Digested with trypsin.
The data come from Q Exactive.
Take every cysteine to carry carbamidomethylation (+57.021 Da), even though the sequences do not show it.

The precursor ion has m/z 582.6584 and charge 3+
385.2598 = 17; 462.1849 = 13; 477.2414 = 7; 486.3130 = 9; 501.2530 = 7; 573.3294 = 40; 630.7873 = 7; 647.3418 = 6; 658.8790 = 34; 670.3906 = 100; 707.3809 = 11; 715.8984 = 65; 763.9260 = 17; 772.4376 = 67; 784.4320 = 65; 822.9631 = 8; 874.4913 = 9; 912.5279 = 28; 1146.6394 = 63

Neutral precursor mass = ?
1744.953 Da, from (m/z − 1.00728) × 3.

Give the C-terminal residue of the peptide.
Arginine (R)

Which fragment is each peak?
mz,ion
385.2598,y3 +PIR
486.3130,y4 +T
573.3294,y5 +S
670.3906,y6 +P
784.4320,y7 +N
912.5279,y8 +K
1146.6394,y10 +SF
658.8790,y12++ +GI
715.8984,y13++ +N
772.4376,y14++ +L
822.9631,y15++ +T
707.3809,y13-NH3++
763.9260,y14-NH3++

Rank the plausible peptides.
TTLNGISFKNPSTPIR - 99%

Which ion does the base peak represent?
mz=670.3906; ion=y6; description=the last 6 residues (PSTPIR), charge 1+

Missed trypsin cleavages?
Cleavage did not occur after K9; the total is 1.